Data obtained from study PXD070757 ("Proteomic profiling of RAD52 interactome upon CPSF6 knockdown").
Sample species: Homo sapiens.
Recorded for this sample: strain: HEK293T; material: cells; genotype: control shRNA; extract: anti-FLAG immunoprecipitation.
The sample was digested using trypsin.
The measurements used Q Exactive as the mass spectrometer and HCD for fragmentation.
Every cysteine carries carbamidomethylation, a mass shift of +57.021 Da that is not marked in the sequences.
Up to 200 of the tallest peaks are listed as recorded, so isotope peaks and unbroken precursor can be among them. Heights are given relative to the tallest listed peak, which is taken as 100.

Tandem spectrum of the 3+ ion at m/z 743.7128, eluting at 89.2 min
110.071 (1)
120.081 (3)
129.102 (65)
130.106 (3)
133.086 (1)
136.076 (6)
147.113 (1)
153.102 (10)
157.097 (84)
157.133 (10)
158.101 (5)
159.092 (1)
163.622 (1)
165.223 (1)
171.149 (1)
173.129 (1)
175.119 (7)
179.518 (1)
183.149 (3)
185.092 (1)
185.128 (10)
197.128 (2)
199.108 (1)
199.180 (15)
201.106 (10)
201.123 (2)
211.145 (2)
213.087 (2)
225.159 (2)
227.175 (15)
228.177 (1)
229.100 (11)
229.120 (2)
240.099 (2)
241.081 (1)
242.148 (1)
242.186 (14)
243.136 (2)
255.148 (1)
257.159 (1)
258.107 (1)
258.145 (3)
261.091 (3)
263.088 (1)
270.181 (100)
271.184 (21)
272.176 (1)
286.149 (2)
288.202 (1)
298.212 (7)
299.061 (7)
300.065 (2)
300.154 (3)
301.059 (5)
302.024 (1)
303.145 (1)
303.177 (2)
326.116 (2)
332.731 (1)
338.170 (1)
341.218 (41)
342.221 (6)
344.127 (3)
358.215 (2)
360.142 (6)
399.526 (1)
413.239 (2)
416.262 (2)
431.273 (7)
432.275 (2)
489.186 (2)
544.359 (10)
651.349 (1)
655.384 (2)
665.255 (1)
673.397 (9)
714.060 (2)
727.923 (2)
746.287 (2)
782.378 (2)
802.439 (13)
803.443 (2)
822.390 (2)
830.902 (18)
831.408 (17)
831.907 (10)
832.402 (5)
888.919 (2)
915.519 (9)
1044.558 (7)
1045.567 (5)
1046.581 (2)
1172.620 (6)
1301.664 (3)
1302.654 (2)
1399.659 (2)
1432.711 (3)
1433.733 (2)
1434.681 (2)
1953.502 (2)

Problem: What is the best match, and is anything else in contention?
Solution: [Carbamyl]-LLALDPMMEQEIEEIRQK
Estimated confidence: 0.90

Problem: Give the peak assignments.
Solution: 129.102: a1 | 130.106: a1 13C | 147.113: y1 | 157.097: b1 | 157.133: internal-LA-CO | 158.101: b1 13C | 185.092: internal-DP-CO | 185.128: internal-LA | 201.106: internal-PM-CO | 201.123: internal-LD-CO | 213.087: internal-DP | 229.100: internal-PM | 229.120: internal-LD | 240.099: internal-EQ-H2O | 242.186: a2 | 243.136: internal-EI | 257.159: y2-H2O | 258.107: internal-EQ | 258.145: y2-NH3 | 261.091: internal-ME | 263.088: internal-MM | 270.181: b2 | 271.184: b2 13C | 298.212: internal-LAL | 300.154: internal-ALD | 341.218: b3 | 342.221: b3 13C | 344.127: internal-DPM | 360.142: internal-PMM | 413.239: internal-LALD | 431.273: y3 | 432.275: y3 13C | 489.186: internal-PMME | 544.359: y4 | 655.384: y5-H2O | 673.397: y5 | 746.287: internal-PMMEQE | 782.378: y12^2 | 802.439: y6 | 803.443: y6 13C | 822.390: y13-NH3^2 | 830.902: y13^2 | 831.408: y13^2 13C | 831.907: y13^2 13C2 | 832.402: y13^2 13C3 | 915.519: y7 | 1044.558: y8 | 1045.567: y8 13C | 1172.620: y9 | 1301.664: y10 | 1432.711: y11

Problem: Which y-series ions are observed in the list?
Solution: y1, y3, y4, y5, y6, y7, y8, y9, y10, y11, y12 and y13.

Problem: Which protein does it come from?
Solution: Serine/threonine-protein kinase 4 (STK4, Q13043), residues 448 to 465.